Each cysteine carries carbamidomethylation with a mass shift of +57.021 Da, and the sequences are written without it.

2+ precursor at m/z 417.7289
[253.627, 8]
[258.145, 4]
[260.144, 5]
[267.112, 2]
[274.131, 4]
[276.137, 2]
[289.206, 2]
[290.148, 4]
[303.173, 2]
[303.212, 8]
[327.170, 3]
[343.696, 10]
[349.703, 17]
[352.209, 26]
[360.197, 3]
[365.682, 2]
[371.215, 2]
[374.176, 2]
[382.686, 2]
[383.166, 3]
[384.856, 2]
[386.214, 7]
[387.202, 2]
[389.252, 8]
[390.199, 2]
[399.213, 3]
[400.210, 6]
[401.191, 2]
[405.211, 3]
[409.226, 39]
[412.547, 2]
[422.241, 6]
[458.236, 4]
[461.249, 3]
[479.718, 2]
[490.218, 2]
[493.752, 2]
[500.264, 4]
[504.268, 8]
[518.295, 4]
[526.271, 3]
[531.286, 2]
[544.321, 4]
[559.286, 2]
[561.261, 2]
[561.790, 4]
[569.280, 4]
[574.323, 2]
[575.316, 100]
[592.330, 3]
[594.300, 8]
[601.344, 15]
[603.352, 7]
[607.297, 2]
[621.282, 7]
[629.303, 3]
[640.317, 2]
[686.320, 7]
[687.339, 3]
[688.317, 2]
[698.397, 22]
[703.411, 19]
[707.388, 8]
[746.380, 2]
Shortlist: {"MKGELTR": 0.95}
Modified residues: none; Monoisotopic mass: 833.4429 Da; Precursor error: +0.4 ppm; Backbone bonds with an ion: 4 of 6; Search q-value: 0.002; Observed mass: 833.443 Da; Residues whose order the peaks leave open: L5-R7
Peak annotations:
y5	575.316
y6^2+	352.209
y6	703.411
y6-NH3^2+	343.696
y3	389.252
b2	260.144
y4	518.295
Looks chimeric with: HPGAIGQR (2+, m/z 418.23): y3 360.197, y5 544.321, y6 601.344, y7 698.397

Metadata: The specimen is from Myxococcus xanthus. Enzyme used for proteolysis: trypsin. Instrument and fragmentation method: Orbitrap Exploris 480, HCD.